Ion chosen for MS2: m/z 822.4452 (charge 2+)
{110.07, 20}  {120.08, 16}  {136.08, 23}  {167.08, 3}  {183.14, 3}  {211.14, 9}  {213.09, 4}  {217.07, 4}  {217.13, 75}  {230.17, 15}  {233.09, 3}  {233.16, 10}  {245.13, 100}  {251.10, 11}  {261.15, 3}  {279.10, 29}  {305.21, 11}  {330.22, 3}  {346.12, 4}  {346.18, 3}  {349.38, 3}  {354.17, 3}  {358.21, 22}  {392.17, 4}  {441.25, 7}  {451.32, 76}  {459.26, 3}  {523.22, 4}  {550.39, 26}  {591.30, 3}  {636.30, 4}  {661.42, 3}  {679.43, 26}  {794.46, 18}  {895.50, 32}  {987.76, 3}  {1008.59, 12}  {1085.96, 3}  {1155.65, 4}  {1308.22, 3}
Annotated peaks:
451.32 → y1 +K(+304.21)
550.39 → y2 +V
679.43 → y3 +E
794.46 → y4 +D
895.50 → y5 +T
1008.59 → y6 +I
1155.65 → y7 +F
279.10 → b2 +YD
636.30 → b5 +LPF
661.42 → y3-H2O
251.10 → a2
211.14 → int. LP
217.13 → int. PF-CO
245.13 → int. PF
346.12 → int. TDE
358.21 → int. LPF
459.26 → int. PFIT
120.08 → imm. F
136.08 → imm. Y
305.21 → tag ion
Suggested sequence: YDLPFITDEVK(+304.21) - very strong
Theoretical neutral mass: 1642.8779 Da
Matched intensity: 83%
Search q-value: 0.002
From protein: Microsomal triglyceride transfer protein large subunit (MTTP, P55157)
Residues: 511-521
Organism: Homo sapiens
Measured neutral mass: 1642.876 Da

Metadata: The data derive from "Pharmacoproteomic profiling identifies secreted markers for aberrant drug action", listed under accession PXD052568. Organism(s): Homo sapiens. Sample details: strain: HepaRG. Cleaved with trypsin.